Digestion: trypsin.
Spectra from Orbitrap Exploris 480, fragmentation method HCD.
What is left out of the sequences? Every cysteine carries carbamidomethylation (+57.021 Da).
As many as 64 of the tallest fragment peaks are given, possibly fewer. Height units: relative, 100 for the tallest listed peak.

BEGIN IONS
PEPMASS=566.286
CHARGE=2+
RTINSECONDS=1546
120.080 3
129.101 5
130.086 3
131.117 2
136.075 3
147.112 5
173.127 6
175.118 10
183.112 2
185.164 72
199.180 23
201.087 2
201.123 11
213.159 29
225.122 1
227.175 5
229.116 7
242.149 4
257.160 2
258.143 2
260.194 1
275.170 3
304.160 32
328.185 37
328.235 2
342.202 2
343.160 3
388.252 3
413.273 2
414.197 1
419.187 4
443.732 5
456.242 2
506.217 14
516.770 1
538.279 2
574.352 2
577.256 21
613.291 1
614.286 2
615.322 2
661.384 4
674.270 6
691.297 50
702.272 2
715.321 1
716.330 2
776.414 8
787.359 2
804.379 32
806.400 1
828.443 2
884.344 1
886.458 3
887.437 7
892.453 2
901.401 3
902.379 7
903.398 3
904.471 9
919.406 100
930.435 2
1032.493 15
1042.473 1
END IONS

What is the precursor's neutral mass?
1130.557 Da [(m/z − 1.00728) × 2].

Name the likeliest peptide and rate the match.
{"VLDLNASDER": "99%"}

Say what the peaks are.
y1+ (175.118), a2+ (185.164), LD-CO internal (201.123), b2+ (213.159), LD internal (229.116), y2+ (304.160), b3+ (328.185), LDL internal (342.202), DLN internal (343.160), DLNA internal (414.197), y3+ (419.187), LDLN internal (456.242), y4+ (506.217), b5-NH3+ (538.279), y5+ (577.256), y6-NH3+ (674.270), y6+ (691.297), y7-NH3+ (787.359), y7+ (804.379), y8-H2O+ (901.401), y8-NH3+ (902.379), y8+ (919.406), y9+ (1032.493)